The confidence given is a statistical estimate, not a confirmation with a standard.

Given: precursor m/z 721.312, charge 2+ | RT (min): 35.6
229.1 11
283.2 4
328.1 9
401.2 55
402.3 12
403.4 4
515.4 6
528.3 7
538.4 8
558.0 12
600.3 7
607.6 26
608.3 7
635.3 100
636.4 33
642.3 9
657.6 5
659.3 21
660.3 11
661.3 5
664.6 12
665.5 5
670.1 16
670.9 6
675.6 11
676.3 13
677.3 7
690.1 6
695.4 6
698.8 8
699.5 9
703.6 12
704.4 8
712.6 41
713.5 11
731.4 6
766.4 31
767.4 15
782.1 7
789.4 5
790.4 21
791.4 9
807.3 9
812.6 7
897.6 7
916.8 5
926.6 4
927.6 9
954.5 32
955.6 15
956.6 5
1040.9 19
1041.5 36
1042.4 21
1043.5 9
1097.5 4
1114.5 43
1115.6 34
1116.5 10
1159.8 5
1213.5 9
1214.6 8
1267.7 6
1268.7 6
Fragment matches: y3 +PER = 401.2, y4 +H = 538.4, y5 +P = 635.3, y6 +M = 766.4, y8 +GM = 954.5, y9 +C[Carbamidomethyl] = 1114.5, y9++ = 558.0, y10 +V = 1213.5, y10++ = 607.6, y11++ +N = 664.6, b2 +[Carbamidomethyl]-GN = 229.1, b3 +V = 328.1, b6 +C[Carbamidomethyl]GM = 676.3, b7 +M = 807.3, b9 +PH = 1041.5, b11 +PE = 1267.7, y9-NH3 = 1097.5, b5-NH3 = 528.3, b6-NH3 = 659.3, b7-H2O = 789.4, b7-NH3 = 790.4, precursor-H2O++ = 712.6, y3 iso1 = 402.3, y5 iso1 = 636.4, b6-NH3 iso1 = 660.3, b6 iso1 = 677.3, y6 iso1 = 767.4, b7-NH3 iso1 = 791.4, y8 iso1 = 955.6, b9 iso1 = 1042.4, y9 iso1 = 1115.6, y10 iso1 = 1214.6, b11 iso1 = 1268.7
Peptide matches:
#1 [Carbamidomethyl]-GNVC[Carbamidomethyl]GMMPHPER | 0.75
Precursor neutral mass: 1440.609 Da

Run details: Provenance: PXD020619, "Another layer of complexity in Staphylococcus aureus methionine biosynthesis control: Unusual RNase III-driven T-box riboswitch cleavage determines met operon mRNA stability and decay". Biological source: Staphylococcus aureus subsp. aureus str. Newman. Digestion was done with trypsin. Fragmentation by CID. Expect fragment mass errors of up to 0.5 m/z.